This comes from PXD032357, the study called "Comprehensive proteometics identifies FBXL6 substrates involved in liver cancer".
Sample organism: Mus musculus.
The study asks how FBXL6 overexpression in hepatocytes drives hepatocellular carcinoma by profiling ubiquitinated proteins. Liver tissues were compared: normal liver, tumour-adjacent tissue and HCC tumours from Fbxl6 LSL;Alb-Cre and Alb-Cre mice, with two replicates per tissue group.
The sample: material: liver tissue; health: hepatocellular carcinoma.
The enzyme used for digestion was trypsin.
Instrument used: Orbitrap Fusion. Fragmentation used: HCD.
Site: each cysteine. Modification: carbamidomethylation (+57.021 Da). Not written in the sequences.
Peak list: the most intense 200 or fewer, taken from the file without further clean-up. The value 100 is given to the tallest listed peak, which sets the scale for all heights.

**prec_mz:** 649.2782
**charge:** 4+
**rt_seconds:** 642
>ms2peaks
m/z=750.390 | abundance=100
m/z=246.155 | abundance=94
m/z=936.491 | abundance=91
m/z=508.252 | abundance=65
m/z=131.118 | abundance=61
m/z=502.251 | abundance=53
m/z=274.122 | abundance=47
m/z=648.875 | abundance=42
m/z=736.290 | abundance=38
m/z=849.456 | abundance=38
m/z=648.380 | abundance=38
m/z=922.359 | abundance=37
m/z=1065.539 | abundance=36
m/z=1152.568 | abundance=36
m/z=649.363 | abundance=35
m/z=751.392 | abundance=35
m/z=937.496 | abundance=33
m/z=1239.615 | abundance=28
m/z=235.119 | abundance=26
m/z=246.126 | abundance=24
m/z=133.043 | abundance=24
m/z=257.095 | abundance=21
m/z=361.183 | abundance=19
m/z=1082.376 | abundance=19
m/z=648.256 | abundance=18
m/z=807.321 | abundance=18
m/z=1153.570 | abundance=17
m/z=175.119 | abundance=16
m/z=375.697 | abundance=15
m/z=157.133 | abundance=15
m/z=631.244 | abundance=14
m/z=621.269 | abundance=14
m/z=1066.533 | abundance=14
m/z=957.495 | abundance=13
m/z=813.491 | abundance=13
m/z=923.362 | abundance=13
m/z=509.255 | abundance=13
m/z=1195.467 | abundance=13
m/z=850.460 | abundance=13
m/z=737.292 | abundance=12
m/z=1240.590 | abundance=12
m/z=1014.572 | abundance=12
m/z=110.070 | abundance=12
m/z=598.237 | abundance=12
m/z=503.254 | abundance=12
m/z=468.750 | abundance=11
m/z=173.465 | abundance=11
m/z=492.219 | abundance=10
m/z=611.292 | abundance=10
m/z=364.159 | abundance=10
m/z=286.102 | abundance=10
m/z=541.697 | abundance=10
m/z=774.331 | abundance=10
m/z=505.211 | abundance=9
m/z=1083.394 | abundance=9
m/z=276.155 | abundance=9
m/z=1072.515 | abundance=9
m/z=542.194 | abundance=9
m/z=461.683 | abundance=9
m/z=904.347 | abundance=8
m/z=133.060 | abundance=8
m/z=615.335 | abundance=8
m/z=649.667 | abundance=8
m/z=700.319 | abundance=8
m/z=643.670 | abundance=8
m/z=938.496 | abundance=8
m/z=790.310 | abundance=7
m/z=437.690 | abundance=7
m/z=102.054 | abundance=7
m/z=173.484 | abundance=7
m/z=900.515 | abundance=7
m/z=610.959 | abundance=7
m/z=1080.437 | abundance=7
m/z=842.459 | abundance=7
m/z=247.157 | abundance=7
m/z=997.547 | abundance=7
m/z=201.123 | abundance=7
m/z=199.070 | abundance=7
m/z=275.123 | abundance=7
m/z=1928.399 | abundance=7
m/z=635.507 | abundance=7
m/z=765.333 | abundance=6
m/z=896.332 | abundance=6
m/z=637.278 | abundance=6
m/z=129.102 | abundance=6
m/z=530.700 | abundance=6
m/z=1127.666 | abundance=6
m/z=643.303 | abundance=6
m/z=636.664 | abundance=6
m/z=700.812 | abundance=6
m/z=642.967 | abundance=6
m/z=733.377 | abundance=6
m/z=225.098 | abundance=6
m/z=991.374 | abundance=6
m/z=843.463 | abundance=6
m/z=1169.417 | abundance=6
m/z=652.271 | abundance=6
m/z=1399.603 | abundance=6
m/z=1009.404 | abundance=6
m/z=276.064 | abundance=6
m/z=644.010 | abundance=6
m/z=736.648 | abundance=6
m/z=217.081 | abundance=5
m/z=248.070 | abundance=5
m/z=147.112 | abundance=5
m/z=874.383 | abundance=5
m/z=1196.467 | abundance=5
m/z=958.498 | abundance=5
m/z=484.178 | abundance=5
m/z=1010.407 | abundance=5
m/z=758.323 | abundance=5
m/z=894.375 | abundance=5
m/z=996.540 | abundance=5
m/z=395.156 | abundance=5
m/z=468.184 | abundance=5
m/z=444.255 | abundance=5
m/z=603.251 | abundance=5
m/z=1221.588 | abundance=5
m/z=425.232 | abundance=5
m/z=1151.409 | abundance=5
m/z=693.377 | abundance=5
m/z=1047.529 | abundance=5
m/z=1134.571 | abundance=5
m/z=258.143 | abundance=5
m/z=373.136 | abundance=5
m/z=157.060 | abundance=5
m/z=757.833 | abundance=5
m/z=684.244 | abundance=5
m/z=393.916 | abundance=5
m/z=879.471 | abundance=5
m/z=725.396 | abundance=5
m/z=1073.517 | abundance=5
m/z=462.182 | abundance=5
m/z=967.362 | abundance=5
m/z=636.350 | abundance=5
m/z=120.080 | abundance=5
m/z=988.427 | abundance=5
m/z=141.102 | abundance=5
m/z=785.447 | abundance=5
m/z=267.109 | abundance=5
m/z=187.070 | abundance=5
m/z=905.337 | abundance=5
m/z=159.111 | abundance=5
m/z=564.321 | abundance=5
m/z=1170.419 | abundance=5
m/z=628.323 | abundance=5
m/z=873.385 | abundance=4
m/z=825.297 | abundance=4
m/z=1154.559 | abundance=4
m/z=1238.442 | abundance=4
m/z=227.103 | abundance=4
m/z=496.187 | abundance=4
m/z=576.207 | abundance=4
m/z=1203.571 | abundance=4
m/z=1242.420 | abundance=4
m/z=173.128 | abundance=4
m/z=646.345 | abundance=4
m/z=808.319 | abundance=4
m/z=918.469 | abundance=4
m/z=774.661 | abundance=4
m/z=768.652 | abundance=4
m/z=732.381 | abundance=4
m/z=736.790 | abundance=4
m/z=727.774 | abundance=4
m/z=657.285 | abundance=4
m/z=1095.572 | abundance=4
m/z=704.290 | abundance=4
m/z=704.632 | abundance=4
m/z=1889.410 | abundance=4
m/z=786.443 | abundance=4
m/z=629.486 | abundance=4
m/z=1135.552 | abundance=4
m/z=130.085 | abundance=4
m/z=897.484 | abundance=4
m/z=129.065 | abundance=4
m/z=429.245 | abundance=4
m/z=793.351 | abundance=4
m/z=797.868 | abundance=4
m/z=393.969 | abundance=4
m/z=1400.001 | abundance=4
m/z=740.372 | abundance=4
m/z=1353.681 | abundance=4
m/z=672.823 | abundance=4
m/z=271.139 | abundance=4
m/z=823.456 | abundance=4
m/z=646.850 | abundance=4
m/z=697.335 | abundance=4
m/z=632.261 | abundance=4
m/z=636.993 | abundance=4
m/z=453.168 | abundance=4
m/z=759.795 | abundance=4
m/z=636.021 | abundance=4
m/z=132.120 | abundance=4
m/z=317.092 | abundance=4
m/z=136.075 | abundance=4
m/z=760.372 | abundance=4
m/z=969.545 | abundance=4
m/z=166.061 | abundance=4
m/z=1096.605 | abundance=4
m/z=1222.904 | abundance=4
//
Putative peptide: LCPHEQEDADCSSESVK[+114.0429]FDAR (very strong)
Mods: a diglycine remnant of ubiquitin on K17; Precursor error: +1.1 ppm; Intensity explained: 51%; Species: Mus musculus
Fragment assignments:
  750.390 y5
  246.155 y2
  936.491 y7
  508.252 y4
  274.122 b2
  736.290 int(PHEQED)
  849.456 y6
  1065.539 y8
  1152.568 y9
  751.392 y5 isotope
  937.496 y7 isotope
  1239.615 y10
  235.119 int(PH)
  246.126 a2
  133.043 imm C(cam)
  361.183 y3
  807.321 b20^3+
  1153.570 y9 isotope
  175.119 y1
  375.697 y5^2+
  1066.533 y8 isotope
  509.255 y4 isotope
  1195.467 b10
  850.460 y6 isotope
  737.292 int(PHEQED) isotope
  110.070 imm H
  598.237 b10^2+
  468.750 y7^2+
  492.219 int(PHEQ)
  611.292 y10-18^2+
  364.159 int(PHE)
  774.331 y19^3+
  505.211 b8^2+
  700.319 y11^2+
  938.496 y7 2nd isotope
  102.054 imm E
  1080.437 b9
  247.157 y2 isotope
  199.070 int(SE-18)
  275.123 b2 isotope
  765.333 b6
  637.278 b5
  1009.404 b8
  276.064 int(DC)
  217.081 int(SE)
  248.070 int(CS)
  1196.467 b10 isotope
  1010.407 b8 isotope
  894.375 b7
  1221.588 y10-18
  425.232 y6^2+
  1047.529 y8-18
  1134.571 y9-18
  373.136 int(QED)
  757.833 y12^2+
  120.080 imm F
  267.109 int(HE)
  187.070 int(DA)
  918.469 y7-18
  774.661 y19^3+ isotope
  732.381 y5-18
  1135.552 y9-17
  429.245 int(SVK[+114.0429])
  793.351 y13^2+